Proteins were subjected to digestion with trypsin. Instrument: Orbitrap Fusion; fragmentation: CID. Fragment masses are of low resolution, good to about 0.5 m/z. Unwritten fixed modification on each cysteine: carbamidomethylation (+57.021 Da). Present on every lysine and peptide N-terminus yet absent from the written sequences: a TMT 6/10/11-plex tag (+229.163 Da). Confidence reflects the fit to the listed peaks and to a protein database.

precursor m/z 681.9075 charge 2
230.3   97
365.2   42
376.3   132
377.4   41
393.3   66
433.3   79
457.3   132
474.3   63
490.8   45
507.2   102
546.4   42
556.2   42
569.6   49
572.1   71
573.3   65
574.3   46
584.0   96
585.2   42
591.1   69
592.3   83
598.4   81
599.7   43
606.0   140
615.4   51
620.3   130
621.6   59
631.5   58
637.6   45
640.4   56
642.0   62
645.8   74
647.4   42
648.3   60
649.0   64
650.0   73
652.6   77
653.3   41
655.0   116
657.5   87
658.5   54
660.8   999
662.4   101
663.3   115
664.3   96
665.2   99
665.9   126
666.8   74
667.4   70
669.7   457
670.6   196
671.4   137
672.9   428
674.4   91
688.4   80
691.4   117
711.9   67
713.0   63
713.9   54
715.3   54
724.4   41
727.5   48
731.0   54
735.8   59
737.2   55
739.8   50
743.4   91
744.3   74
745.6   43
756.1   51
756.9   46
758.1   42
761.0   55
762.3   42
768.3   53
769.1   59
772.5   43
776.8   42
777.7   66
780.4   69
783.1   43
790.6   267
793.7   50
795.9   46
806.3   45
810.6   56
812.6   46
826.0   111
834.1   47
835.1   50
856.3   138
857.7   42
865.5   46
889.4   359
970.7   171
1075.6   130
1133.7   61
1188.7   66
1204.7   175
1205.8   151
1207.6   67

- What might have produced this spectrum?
  #1 YNLAVVWLR 99%

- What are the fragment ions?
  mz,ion
365.2,a1
393.3,b1
457.3,y3-NH3
474.3,y3
507.2,b2
592.3,a3
620.3,b3
672.9,parent-H2O 2+
674.4,b4-NH3
691.4,b4
743.4,y6
772.5,b5-H2O
790.6,b5
889.4,b6
970.7,y8
1075.6,b7
1188.7,b8